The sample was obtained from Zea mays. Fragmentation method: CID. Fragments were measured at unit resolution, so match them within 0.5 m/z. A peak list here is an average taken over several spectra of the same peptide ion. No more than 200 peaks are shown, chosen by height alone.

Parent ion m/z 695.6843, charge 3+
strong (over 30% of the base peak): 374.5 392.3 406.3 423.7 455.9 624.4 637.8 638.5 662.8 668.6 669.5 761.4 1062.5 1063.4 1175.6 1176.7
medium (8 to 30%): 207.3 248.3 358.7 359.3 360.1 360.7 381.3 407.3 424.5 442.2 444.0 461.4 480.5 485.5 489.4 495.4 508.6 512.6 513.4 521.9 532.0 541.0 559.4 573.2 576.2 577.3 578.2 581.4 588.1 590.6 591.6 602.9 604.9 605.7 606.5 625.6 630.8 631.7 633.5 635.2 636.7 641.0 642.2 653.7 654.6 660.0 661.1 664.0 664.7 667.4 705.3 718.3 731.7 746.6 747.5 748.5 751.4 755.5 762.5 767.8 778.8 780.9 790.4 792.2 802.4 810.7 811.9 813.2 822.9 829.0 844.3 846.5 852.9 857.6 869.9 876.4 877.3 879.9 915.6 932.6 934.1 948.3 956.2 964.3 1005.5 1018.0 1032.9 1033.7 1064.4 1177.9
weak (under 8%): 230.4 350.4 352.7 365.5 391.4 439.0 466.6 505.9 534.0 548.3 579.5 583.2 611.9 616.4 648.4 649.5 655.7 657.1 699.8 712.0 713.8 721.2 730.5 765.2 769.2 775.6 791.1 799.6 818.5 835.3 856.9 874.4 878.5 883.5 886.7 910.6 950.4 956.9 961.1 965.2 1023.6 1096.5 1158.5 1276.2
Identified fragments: b5++ at 406.3; b6++ at 455.9; y4 at 461.4; y9++ or b8-H2O++ at 532.0; b8++ at 541.0; b3-H2O at 559.4; b3 at 577.3; b3 13C at 578.2; y5 at 624.4; y5 13C at 625.6; y11++ at 637.8; b10++ at 662.8; y6 at 761.4; y6 13C at 762.5; b12++ at 813.2; b13++ at 869.9; y7 at 876.4; y7 13C at 877.3; b6 at 910.6; b15++ at 956.2; y8 or b7-H2O at 1005.5; b7 at 1023.6; y9 at 1062.5; y9 13C at 1063.4; y10 at 1175.6; y10 13C at 1176.7
Peptide: (+229.16)-M(+15.99)LSPHVLGEDHYNTAR
How sure: firm
Runners-up: none
Calculated mass: 2084.0312 Da
Share of listed intensity explained: 34%
Backbone bonds with an ion: 11 of 15
From protein: ATP synthase subunit beta, mitochondrial (ATPB, P19023)
Protein positions: 431-446
Protein's organism: Zea mays
Order taken from the database: M1-S3, P4-H5, T14-A15